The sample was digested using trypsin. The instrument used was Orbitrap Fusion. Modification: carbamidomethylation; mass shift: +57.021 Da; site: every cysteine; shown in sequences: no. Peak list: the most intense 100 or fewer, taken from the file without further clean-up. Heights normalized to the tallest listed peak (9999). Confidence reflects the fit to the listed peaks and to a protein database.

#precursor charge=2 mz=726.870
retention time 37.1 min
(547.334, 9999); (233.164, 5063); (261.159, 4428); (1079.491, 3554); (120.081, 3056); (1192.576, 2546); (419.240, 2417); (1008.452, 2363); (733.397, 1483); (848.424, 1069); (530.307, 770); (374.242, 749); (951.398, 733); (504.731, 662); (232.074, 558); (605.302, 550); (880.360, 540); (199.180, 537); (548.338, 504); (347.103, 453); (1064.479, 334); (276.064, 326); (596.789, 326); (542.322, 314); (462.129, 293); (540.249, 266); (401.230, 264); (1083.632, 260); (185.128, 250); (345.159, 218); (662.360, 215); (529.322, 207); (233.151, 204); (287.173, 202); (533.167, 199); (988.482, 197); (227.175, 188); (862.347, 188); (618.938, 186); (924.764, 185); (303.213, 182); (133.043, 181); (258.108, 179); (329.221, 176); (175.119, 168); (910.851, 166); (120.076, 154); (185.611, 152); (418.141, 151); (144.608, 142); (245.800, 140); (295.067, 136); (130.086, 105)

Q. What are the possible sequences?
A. FLLACDADPFRK (prob. 99%)

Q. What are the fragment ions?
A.
y2+ +RK 303.213
y4+ +PF 547.334
y5+ +D 662.360
y6+ +A 733.397
y7+ +D 848.424
y8+ +C 1008.452
y8++ 504.731
y9+ +A 1079.491
y9++ 540.249
y10+ +L 1192.576
y10++ 596.789
b2+ +FL 261.159
b3+ +L 374.242
y1-NH3+ 130.086
y4-H2O+ 529.322
y4-NH3+ 530.307
a2+ 233.164
LA internal 185.128
LL-CO internal 199.180
LL internal 227.175
AC internal 232.074
CD internal 276.064
LAC internal 345.159
ACD internal 347.103
PFR internal 401.230
ACDA internal 418.141
CDAD internal 462.129
F immonium 120.081
C(cam) immonium 133.043
y4+ isotope 548.338

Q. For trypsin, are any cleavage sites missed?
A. The chain stayed uncut after R11, which makes 1.

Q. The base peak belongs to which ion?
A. At m/z 547.334 the ion is y4+, which denotes the last 4 residues (PFRK), charge 1+.